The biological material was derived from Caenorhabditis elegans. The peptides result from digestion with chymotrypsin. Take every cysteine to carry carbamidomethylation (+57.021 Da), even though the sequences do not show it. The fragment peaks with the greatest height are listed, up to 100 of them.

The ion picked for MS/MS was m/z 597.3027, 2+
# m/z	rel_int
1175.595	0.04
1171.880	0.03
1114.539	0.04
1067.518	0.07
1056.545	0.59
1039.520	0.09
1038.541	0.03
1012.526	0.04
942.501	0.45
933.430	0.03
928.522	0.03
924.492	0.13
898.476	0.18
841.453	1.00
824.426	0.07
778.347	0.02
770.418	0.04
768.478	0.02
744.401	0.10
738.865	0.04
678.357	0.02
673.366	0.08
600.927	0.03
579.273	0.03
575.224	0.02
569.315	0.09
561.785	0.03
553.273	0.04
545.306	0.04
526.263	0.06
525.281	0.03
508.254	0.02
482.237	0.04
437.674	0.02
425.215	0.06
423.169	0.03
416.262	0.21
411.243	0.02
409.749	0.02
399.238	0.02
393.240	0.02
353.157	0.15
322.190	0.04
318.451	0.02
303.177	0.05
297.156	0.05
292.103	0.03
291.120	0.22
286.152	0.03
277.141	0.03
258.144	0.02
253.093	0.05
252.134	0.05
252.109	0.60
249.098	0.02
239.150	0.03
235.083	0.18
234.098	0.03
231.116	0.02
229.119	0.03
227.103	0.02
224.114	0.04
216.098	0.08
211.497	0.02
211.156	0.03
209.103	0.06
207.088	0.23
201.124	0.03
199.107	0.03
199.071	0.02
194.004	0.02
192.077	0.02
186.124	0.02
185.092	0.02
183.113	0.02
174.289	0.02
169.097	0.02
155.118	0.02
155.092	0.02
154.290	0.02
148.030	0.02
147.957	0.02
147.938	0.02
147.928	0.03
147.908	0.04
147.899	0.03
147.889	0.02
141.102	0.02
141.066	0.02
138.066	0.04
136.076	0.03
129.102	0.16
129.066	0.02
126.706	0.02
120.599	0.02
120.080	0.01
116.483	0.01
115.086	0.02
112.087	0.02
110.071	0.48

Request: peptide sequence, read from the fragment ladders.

Precursor m/z 597.3027, charge 2+, neutral mass 1192.591 Da.

For the y series, read from the C-terminus and start from water plus a proton (19.018):
y ion 303.177: +284.159 = tentatively Q + R, order unknown
y ion 416.262: +113.085 = L/I
y ion 545.306: +129.044 = E
y ion 673.366: +128.060 = Q
y ion 744.401: +71.035 = A
y ion 841.453: +97.052 = P
y ion 942.501: +101.048 = T
y ion 1056.545: +114.044 = N
End of the y ladder to MH+: 137.05 = H

The b series goes from the N-terminus, and its starting value is a proton (1.007):
b2 252.109: +251.102 = tentatively H + N, order unknown
b3 353.157: +101.048 = T
b ion 778.347: +425.190 = an unassigned stretch

Result: HNTPAQEL{284.159}, incomplete where a mass is shown. Any L could be I.

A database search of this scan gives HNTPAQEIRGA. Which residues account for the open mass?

Gap 284.159 -> RGA (284.160)
Total: 1192.595 Da calculated, 1192.591 Da from the precursor.

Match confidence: 99%
Assigned peaks: 110.071 = Imm-H; 112.087 = Imm-R-NH3; 129.066 = y2-H2O; 141.102 = internal PA-CO; 169.097 = internal PA; 199.107 = internal TP; 216.098 = internal NT; 224.114 = a2; 234.098 = b2-H2O; 235.083 = b2-NH3; 252.109 = b2; 286.152 = y3-NH3; 297.156 = internal PAQ; 303.177 = y3; 353.157 = b3; 399.238 = y4-NH3; 416.262 = y4; 545.306 = y5; 673.366 = y6; 744.401 = y7; 778.347 = b7; 824.426 = y8-NH3; 841.453 = y8; 924.492 = y9-H2O; 942.501 = y9; 1038.541 = y10-H2O; 1039.520 = y10-NH3; 1056.545 = y10